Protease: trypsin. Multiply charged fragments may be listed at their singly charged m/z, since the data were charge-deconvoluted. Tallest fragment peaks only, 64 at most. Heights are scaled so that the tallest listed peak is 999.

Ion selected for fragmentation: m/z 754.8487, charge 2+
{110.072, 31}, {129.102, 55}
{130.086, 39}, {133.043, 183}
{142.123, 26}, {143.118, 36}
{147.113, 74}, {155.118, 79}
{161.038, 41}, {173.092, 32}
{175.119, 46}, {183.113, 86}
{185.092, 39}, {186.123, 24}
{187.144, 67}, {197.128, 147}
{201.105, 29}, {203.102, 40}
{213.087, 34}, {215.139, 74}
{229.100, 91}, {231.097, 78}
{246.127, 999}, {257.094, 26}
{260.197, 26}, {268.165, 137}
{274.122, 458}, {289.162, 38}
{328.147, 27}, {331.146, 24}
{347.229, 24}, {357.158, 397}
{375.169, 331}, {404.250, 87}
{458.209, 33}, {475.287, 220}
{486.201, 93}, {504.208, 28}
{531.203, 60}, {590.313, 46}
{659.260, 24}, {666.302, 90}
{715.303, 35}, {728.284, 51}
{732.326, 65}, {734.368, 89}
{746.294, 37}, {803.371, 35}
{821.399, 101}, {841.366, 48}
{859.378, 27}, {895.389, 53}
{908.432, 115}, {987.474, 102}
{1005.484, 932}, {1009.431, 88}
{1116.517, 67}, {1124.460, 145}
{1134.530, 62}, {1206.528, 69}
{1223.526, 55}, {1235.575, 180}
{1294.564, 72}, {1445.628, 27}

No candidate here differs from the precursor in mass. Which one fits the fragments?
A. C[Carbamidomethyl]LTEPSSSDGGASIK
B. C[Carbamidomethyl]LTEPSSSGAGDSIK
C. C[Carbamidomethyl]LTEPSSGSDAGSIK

C, that is, C[Carbamidomethyl]LTEPSSGSDAGSIK. Matches (b and y ions) = 13 for A, 13 for B and 15 for C.

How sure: very strong, 99%
Marked peaks: 129.102 y1-H2O; 130.086 y1-NH3; 133.043 a1; 147.113 y1; 185.092 PS internal; 187.144 LT-CO internal; 197.128 LT-H2O internal; 203.102 TE-CO internal; 213.087 TE-H2O internal; 215.139 LT internal; 231.097 TE internal; 246.127 a2; 260.197 y2; 274.122 b2; 347.229 y3; 357.158 b3-H2O; 375.169 b3; 404.250 y4; 475.287 y5; 486.201 b4-H2O; 504.208 b4; 531.203 PSSGSD internal; 590.313 y6; 734.368 y8; 821.399 y9; 908.432 y10; 987.474 y11-H2O; 1005.484 y11; 1116.517 y12-H2O; 1134.530 y12; 1235.575 y13